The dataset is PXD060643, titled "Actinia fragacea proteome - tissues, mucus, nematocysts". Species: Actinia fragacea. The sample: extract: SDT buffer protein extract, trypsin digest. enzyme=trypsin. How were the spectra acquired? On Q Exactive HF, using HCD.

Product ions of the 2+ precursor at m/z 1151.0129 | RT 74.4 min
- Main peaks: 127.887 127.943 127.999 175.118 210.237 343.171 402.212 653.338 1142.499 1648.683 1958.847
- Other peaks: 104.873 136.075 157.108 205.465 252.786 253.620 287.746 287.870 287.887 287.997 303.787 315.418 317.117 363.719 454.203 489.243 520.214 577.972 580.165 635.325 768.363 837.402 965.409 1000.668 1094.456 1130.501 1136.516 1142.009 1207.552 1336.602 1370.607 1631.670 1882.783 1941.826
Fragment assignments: y5 (653.338), b13 (1648.683), b3 (343.171), parent-NH3++ (1142.499), y15 (1958.847), y3-NH3 (402.212), y1 (175.118), b9 (1094.456), b8 (965.409), b11 (1370.607), y1-H2O (157.108), parent-H2O++ (1142.009), y10 (1336.602), b15 (1882.783), imm(Y) (136.075), y15-NH3 (1941.826), y4-NH3 (489.243), b13-NH3 (1631.670), y6 (768.363), y5-H2O (635.325), b4-NH3 (454.203)
Best candidate: RADQAMYEELYYDFSPFR [firm]
Modified residues: none
Theoretical neutral mass: 2300.0208 Da
Bond coverage: 8 of 17
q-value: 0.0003